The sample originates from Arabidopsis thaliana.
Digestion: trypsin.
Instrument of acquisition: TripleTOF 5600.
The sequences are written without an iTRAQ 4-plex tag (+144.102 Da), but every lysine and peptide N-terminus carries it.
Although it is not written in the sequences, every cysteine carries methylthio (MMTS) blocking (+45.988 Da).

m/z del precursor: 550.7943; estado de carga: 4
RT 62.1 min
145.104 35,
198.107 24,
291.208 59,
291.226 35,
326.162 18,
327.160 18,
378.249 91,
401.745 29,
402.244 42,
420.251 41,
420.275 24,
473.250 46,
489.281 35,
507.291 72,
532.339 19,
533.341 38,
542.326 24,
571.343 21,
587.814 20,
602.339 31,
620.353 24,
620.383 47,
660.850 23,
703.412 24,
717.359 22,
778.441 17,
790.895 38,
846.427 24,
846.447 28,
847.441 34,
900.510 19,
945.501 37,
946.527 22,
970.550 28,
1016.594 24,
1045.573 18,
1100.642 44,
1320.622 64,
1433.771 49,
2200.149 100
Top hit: RPTMSEVVEM[Oxidation]LM[Oxidation]IESK
Posterior probability: 90%
Mass error: +13.1 ppm; Intensity explained: 45%; Backbone bonds with an ion: 7 of 15; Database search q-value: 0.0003; Measured neutral mass: 2199.148 Da; Residues whose order the peaks leave open: R1-E6, V8-M10, S15-K16
Assigned peaks:
y2+	378.249
b7++	473.250
y3-H2O+	489.281
y3+	507.291
y4+	620.383
y5-CH4SO+	703.412
b11++	717.359
b12++	790.895
b6+	846.427
b13++	847.441
b7+	945.501
b10+	1320.622
p+	2200.149